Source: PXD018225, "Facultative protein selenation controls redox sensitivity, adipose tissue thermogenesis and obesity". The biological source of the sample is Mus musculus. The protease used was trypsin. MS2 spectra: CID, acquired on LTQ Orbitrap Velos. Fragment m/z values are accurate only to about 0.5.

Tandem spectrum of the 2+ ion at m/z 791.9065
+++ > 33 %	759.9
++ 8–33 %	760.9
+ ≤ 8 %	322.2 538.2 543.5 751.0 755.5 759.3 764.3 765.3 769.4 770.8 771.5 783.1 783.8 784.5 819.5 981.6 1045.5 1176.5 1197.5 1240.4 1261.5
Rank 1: (+229.16)-LSLM(+15.99)EPESEFR (fairly confident, 90%)
Calculated monoisotopic mass: 1581.7911 Da
Error: +4.6 ppm
Bonds covered: 3 of 10
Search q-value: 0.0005
Species: Mus musculus
Ion assignments: 322.2 (y2), 538.2 (y4), 764.3 (y6), 765.3 (y6+i), 783.1 (precursor-H2O(2+)), 819.5 (b5), 1045.5 (b7), 1261.5 (b9)